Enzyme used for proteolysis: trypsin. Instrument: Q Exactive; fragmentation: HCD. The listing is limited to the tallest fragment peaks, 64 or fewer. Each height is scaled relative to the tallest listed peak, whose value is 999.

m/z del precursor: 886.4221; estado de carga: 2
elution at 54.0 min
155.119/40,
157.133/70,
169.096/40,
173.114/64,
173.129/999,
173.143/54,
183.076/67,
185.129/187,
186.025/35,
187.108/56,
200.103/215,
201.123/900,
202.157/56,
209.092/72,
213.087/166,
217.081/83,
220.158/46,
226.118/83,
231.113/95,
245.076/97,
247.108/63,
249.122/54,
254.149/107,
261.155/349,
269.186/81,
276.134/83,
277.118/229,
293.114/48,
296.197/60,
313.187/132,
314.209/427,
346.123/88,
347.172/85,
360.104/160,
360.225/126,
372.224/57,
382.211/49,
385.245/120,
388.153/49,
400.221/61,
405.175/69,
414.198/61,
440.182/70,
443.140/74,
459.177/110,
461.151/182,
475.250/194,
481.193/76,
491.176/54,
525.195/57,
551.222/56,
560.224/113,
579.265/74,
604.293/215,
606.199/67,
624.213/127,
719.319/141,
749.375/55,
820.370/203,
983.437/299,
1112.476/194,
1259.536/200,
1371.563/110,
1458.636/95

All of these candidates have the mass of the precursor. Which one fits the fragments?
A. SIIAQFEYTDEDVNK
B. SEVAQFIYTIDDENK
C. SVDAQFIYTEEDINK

A, which is SIIAQFEYTDEDVNK. Tally of matched b and y ions: 13 for A, 2 for B and 2 for C.

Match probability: 99%
Fragment assignments: 261.155 = y2 +NK | 360.225 = y3 +V | 475.250 = y4 +D | 604.293 = y5 +E | 719.319 = y6 +D | 820.370 = y7 +T | 983.437 = y8 +Y | 1112.476 = y9 +E | 1259.536 = y10 +F | 1458.636 = y12 +AQ | 201.123 = b2 +SI | 314.209 = b3 +I | 385.245 = b4 +A | 296.197 = b3-H2O | 173.129 = a2 | 157.133 = int IA-CO | 185.129 = int IA | 200.103 = int AQ | 217.081 = int TD | 245.076 = int DE | 249.122 = int FE-CO | 276.134 = int QF | 277.118 = int FE | 293.114 = int EY | 313.187 = int IAQ | 346.123 = int TDE | 347.172 = int AQF | 360.104 = int DED | 405.175 = int QFE | 440.182 = int FEY | 461.151 = int TDED